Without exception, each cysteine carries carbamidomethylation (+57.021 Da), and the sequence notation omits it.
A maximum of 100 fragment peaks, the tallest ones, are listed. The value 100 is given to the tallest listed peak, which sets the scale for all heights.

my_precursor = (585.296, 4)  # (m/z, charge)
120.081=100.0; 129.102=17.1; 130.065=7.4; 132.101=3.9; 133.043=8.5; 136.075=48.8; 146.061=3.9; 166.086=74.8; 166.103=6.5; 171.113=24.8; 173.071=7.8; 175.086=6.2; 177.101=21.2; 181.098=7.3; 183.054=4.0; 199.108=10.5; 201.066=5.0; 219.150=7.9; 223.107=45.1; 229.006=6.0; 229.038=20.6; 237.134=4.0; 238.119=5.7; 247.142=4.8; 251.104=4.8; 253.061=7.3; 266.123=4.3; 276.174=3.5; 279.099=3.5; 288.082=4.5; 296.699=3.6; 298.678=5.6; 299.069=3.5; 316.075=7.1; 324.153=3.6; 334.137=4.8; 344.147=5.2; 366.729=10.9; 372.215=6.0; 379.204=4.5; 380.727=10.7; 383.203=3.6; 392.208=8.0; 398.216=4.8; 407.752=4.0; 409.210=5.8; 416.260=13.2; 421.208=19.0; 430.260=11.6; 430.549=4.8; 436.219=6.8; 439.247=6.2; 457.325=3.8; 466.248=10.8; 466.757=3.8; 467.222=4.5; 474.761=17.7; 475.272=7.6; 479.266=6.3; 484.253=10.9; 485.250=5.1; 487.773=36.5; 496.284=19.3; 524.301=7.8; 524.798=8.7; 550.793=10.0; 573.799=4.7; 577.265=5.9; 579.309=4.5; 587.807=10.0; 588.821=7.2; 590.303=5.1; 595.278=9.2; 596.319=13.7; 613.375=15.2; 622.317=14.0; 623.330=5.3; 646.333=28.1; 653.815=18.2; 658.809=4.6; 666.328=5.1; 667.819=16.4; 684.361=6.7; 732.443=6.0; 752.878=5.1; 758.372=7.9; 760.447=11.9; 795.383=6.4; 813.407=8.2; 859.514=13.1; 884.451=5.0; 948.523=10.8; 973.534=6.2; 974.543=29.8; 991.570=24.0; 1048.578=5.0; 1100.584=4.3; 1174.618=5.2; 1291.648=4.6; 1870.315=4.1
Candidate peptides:
* KHQILEQAVEDYAETVHQLS: confident
Calculated monoisotopic mass: 2337.1601 Da; Source protein: Spectrin beta chain, non-erythrocytic 1 (SPTBN1, Q01082); Protein positions: 1633-1652; Observed mass: 2337.155 Da; Order taken from the database: K1-E6, T15-V16, H17-S20
Marked peaks: immonium Y = 136.075; b11^2 = 646.333; b8^2 = 474.761; y4 = 484.253; b8 = 948.523; y4-H2O = 466.248; b9^2 M+1 = 524.798; y7 = 813.407; b9^2 = 524.301; b10^2 = 588.821; y6 = 684.361; y14^2 = 795.383; b7^2 = 439.247; y8 = 884.451; b11 = 1291.648; y4-NH3 = 467.222

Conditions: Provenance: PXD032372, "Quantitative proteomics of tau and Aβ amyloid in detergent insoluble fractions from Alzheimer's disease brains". The biological material was derived from Homo sapiens. Sample details: material: frontal cortex; clinical group: Alzheimer's disease. Cleavage enzyme: Lys-N. Acquisition details: instrument Orbitrap Eclipse, fragmentation HCD.